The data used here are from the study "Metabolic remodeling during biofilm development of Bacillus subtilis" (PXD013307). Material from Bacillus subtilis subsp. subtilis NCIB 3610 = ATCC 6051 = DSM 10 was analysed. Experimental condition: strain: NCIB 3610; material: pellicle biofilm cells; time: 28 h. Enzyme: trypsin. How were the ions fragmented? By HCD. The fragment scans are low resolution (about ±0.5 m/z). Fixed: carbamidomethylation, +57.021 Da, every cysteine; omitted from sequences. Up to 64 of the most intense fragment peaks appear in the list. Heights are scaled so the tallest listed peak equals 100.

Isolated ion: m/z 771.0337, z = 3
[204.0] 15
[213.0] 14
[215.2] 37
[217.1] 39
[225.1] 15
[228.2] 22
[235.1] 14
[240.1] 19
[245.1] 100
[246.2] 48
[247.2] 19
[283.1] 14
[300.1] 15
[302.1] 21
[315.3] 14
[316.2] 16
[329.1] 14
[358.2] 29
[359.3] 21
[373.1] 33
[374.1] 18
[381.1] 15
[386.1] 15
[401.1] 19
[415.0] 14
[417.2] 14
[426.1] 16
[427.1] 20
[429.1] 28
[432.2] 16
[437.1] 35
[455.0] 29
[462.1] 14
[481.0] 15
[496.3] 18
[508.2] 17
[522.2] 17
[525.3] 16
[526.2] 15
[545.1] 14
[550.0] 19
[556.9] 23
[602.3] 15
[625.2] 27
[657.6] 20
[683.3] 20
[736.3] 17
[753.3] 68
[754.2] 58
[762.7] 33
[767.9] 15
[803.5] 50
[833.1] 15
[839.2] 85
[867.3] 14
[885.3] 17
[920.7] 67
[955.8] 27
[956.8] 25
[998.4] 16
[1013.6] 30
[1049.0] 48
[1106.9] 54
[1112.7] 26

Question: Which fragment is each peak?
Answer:
437.1: y3 +VYR
508.2: y4 +A
736.3: y6 +VE
767.9: y13^2
803.5: y14^2 +A
839.2: y15^2 +A
920.7: y16^2 +Y
1013.6: y18^2 +DA
1049.0: y19^2 +A
1106.9: y20^2 +D
215.2: b2 +VD
401.1: b4 +AD

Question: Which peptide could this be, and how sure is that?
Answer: VDADAYAASRPEEAEVEAVYR
Confidence: high